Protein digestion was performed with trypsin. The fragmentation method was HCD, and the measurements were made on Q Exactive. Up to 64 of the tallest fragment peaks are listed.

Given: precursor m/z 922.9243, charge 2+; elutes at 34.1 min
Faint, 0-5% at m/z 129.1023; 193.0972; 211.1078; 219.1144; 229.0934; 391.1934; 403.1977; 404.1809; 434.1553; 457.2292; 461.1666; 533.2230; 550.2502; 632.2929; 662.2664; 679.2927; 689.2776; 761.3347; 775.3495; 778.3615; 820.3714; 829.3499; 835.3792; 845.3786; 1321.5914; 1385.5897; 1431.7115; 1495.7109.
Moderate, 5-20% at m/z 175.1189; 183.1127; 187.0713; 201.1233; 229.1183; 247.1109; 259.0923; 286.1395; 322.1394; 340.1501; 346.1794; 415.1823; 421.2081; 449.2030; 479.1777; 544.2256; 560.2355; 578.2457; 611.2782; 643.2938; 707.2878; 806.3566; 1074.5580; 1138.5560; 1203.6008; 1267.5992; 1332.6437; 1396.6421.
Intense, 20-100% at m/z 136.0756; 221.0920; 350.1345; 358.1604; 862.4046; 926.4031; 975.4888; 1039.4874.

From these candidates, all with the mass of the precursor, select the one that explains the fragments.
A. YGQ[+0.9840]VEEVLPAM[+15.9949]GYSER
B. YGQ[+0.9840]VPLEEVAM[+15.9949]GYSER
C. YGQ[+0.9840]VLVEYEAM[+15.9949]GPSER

Candidate A. The matched b and y ions number 16 for A, 9 for B and 7 for C.

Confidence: 99%
Peak labels: imm. Y at 136.08; y1 at 175.12; internal-GQ[+0.9840] at 187.07; a2 at 193.10; internal-Q[+0.9840]V-CO at 201.12; b2 at 221.09; internal-Q[+0.9840]V at 229.12; internal-EE at 259.09; internal-GQ[+0.9840]V at 286.14; a3 at 322.14; internal-Q[+0.9840]VE-H2O at 340.15; b3 at 350.13; internal-Q[+0.9840]VE at 358.16; y3 at 391.19; internal-GQ[+0.9840]VE at 415.18; a4 at 421.21; b4 at 449.20; internal-VEEV at 457.23; a5 at 550.25; b5-H2O at 560.24; b5 at 578.25; y5 at 611.28; a6 at 679.29; b6-H2O at 689.28; b6 at 707.29; a7 at 778.36; b7 at 806.36; y7 at 829.35; y8-CH4SO at 862.40; y8 at 926.40; y9-CH4SO at 975.49; y9 at 1039.49; y10-CH4SO at 1074.56; y10 at 1138.56; y11-CH4SO at 1203.60; y11 at 1267.60; y12-CH4SO at 1332.64; y12 at 1396.64; y13-CH4SO at 1431.71; y13 at 1495.71